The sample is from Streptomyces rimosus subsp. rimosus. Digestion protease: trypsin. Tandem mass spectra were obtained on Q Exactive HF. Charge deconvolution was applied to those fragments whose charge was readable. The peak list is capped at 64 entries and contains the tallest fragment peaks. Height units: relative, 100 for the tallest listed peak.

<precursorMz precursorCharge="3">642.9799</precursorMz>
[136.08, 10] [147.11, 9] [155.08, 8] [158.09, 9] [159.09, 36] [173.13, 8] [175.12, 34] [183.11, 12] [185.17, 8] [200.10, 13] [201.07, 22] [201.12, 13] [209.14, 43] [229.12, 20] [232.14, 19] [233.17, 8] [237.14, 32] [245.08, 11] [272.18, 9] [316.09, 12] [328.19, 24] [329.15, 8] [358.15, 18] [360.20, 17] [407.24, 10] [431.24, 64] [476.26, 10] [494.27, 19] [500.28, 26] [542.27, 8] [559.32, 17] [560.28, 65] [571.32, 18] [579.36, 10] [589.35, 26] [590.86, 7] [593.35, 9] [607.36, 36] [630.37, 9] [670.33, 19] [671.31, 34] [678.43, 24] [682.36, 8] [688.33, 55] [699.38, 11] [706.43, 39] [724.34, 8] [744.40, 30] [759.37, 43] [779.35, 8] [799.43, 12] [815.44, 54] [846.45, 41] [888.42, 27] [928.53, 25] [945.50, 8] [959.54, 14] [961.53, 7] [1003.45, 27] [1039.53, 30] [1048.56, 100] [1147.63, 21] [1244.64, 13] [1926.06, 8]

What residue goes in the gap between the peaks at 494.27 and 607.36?
Observed 113.09, residue mass 113.08, matched to leucine or isoleucine (L/I).

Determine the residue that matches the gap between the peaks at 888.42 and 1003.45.
That is a gap of 115.03, so it matches aspartate (D) (residue mass 115.03).

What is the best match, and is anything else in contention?
LGVHSLVW(diox)DEAQEAQGR
Reliability: highly likely

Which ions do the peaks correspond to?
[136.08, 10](?) [147.11, 9](?) [155.08, 8](?) [158.09, 9](y1-NH3) [159.09, 36](Imm-W) [173.13, 8](internal SL-CO) [175.12, 34](y1) [183.11, 12](internal SL-H2O) [185.17, 8](?) [200.10, 13](internal AQ) [201.07, 22](?) [201.12, 13](internal SL) [209.14, 43](internal VH-CO) [229.12, 20](?) [232.14, 19](y2) [233.17, 8](?) [237.14, 32](internal VH) [245.08, 11](internal DE) [272.18, 9](?) [316.09, 12](?) [328.19, 24](?) [329.15, 8](internal EAQ) [358.15, 18](?) [360.20, 17](y3) [407.24, 10](b4) [431.24, 64](y4) [476.26, 10](b5-H2O) [494.27, 19](b5) [500.28, 26](?) [542.27, 8](y5-H2O) [559.32, 17](?) [560.28, 65](y5) [571.32, 18](?) [579.36, 10](a6) [589.35, 26](b6-H2O) [590.86, 7](?) [593.35, 9](?) [607.36, 36](b6) [630.37, 9](?) [670.33, 19](y6-H2O) [671.31, 34](y6-NH3) [678.43, 24](a7) [682.36, 8](?) [688.33, 55](y6) [699.38, 11](?) [706.43, 39](b7) [724.34, 8](?) [744.40, 30](?) [759.37, 43](y7) [779.35, 8](?) [799.43, 12](?) [815.44, 54](?) [846.45, 41](?) [888.42, 27](y8) [928.53, 25](?) [945.50, 8](?) [959.54, 14](?) [961.53, 7](?) [1003.45, 27](y9) [1039.53, 30](b9) [1048.56, 100](?) [1147.63, 21](?) [1244.64, 13](?) [1926.06, 8](?)

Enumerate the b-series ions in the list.
b4, b5, b6, b7 and b9.